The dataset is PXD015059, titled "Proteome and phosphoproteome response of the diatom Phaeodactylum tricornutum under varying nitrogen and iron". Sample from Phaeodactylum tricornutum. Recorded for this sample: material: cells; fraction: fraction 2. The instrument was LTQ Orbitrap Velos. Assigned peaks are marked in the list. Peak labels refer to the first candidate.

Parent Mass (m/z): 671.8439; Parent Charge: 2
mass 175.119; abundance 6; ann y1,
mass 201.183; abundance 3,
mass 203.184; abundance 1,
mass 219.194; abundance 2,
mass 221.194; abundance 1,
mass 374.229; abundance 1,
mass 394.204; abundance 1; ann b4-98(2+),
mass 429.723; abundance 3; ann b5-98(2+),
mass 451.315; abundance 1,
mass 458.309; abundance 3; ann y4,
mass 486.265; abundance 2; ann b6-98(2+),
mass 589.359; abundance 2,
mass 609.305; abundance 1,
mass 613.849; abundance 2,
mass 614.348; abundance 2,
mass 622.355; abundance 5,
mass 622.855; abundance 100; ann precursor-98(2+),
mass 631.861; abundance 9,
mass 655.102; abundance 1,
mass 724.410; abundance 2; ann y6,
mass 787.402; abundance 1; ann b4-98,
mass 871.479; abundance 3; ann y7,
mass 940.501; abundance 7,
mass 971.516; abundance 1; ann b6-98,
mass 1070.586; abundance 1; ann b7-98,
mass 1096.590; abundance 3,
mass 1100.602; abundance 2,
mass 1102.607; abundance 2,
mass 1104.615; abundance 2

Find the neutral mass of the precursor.
The m/z less the proton mass (1.00728), all multiplied by 2, is 1341.673 Da.

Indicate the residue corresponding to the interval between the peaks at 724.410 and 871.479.
The two peaks differ by 147.069; this matches phenylalanine (F), residue mass 147.068.

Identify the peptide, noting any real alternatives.
[+304.2054]-S[+79.9663]FHEALVR, 99%

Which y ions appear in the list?
y1, y4, y6 and y7.

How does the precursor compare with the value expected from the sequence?
Computed m/z 671.8447, giving -1.2 ppm error.

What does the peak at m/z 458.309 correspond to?
Identity of m/z 458.309: y4 - the last 4 residues (ALVR), charge 1+.